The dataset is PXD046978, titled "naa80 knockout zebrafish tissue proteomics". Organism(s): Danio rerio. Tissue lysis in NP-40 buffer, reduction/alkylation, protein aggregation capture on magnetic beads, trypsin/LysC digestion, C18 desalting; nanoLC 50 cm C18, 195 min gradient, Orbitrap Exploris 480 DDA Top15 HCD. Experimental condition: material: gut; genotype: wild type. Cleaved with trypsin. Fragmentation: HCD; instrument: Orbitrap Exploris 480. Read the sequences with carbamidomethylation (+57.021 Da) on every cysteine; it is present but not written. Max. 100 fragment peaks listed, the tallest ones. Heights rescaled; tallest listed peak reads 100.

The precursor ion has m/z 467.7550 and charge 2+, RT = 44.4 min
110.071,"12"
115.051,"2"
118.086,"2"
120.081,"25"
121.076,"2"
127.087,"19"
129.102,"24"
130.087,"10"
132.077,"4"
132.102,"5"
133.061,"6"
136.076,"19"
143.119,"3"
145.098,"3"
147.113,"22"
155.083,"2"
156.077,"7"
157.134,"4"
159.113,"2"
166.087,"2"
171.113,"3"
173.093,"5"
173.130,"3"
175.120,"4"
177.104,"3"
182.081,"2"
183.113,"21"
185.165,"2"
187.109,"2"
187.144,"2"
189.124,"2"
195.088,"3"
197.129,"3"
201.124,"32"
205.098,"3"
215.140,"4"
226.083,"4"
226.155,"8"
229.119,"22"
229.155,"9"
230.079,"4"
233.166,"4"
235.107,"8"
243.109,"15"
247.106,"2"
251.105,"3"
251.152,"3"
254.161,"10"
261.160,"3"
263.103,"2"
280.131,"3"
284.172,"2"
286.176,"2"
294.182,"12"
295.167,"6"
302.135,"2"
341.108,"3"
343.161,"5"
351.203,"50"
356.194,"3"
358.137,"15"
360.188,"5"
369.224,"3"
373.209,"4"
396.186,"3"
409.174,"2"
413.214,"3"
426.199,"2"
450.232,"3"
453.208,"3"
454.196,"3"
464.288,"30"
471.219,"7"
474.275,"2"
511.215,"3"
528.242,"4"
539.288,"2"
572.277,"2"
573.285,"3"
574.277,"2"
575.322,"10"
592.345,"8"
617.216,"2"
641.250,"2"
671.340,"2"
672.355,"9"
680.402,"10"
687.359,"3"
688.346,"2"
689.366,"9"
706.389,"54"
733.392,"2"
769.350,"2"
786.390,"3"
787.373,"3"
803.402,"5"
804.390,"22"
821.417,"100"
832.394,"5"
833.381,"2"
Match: LDNQIGFK
Estimated probability: 0.99
Mods: none | Theoretical neutral mass: 933.4920 Da | Precursor error: +3.7 ppm | Intensity explained: 62% | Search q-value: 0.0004 | Taxon: Danio rerio | Measured neutral mass: 933.495 Da | Specificity: one end was not made by the enzyme | Residues whose order the peaks leave open: none
Fragment assignments:
- immonium F, 120.081
- y_1-H2O, 129.102
- y_1-NH3, 130.087
- int. IG-CO, 143.119
- y_1, 147.113
- int. IG, 171.113
- int. GF-CO, 177.104
- a_2, 201.124
- int. GF, 205.098
- b_2, 229.119
- int. DN, 230.079
- int. NQ, 243.109
- y_2, 294.182
- b_3, 343.161
- y_3, 351.203
- int. NQI, 356.194
- int. DNQ, 358.137
- int. NQIG, 413.214
- b_4-H2O, 453.208
- b_4-NH3, 454.196
- y_4, 464.288
- b_4, 471.219
- y_5-NH3, 575.322
- y_5, 592.345
- y_6-NH3, 689.366
- y_6, 706.389
- y_7-H2O, 803.402
- y_7-NH3, 804.390
- y_7, 821.417